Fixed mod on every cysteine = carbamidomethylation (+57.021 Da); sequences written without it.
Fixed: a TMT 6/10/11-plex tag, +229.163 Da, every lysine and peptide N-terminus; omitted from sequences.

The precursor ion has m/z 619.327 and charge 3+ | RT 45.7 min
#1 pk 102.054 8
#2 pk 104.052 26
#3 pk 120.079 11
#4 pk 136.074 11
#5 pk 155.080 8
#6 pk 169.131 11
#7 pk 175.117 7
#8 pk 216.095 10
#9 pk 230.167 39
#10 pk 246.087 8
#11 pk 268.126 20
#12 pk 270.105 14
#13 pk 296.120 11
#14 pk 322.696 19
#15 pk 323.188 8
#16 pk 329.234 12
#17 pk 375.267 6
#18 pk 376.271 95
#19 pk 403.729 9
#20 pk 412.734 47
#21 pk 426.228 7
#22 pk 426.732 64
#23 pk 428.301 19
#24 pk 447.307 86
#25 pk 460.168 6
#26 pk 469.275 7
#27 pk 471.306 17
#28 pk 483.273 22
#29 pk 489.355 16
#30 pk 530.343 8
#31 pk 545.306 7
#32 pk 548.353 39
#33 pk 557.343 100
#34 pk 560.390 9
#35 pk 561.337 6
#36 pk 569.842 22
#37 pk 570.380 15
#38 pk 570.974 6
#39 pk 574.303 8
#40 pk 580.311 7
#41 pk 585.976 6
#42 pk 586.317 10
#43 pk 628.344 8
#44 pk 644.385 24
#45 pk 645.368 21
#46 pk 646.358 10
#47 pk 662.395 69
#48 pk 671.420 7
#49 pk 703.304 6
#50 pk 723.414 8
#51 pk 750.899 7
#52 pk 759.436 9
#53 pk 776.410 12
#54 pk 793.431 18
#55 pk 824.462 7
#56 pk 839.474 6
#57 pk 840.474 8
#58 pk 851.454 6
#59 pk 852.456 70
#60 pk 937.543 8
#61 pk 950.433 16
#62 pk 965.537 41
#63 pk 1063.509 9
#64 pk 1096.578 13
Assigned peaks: [(376.271, "y(1)"), (447.307, "y(2)"), (548.353, "y(3)"), (662.395, "y(4)"), (793.431, "y(5)"), (329.234, "b(1)"), (428.301, "b(2)"), (557.343, "b(3)"), (950.433, "b(6)"), (1063.509, "b(7)"), (530.343, "y(3)-H2O"), (644.385, "y(4)-H2O"), (645.368, "y(4)-NH3"), (322.696, "y(4)-H2O++"), (323.188, "y(4)-NH3++"), (776.410, "y(5)-NH3"), (723.414, "b(5)-H3PO4"), (852.456, "b(6)-H3PO4"), (965.537, "b(7)-H3PO4"), (1096.578, "b(8)-H3PO4"), (216.095, "internal NT"), (246.087, "internal MN"), (102.054, "immonium E"), (104.052, "immonium M"), (230.167, "whole tag")]
Call: VVEPS[+79.9663]ELMNTAK [very high, 99%]
Molecular formula: C72[13C]8H137N16[15N]2O27PS
Calculated monoisotopic mass: 1854.9568 Da
Matched intensity: 62%
Bond coverage: 9 of 11
Protein's organism: Clostridium acetobutylicum

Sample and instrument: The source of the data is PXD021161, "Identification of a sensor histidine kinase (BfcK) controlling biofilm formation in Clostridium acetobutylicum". Taxon: Clostridium acetobutylicum. Conditions of this sample: medium: P2 fermentation medium. Enzyme used for proteolysis: trypsin. Acquisition details: instrument Q Exactive, fragmentation HCD.